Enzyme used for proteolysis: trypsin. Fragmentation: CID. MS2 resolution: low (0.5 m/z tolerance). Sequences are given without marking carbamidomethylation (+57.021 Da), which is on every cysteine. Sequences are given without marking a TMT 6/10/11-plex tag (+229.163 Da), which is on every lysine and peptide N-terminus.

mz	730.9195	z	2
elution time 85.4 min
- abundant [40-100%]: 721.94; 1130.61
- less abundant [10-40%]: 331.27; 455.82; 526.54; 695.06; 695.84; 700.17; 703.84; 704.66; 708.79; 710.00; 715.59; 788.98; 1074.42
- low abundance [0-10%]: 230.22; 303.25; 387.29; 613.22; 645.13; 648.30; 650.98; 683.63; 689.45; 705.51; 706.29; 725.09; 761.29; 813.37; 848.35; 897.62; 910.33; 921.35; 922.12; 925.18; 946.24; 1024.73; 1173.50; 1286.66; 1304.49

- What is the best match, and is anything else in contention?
  * TPGYLSPEVLR (confidence 99%)

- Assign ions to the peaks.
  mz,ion
387.29,y3
613.22,y5
700.17,y6
813.37,y7
1130.61,y10
331.27,b1
648.30,b4
761.29,b5
848.35,b6
1074.42,b8
1173.50,b9
1286.66,b10
303.25,a1
721.94,prec-H2O²⁺

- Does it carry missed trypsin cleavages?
  The peptide contains none.

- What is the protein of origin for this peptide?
  Calcium/calmodulin-dependent protein kinase type II subunit alpha (Camk2a, P11798), residues 176 to 186 (other genes whose proteins hold it: 3).

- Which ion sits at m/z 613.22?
  The ion y5 gives the peak at m/z 613.22; it corresponds to the last 5 residues (PEVLR), charge 1+.

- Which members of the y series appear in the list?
  y3, y5, y6, y7 and y10.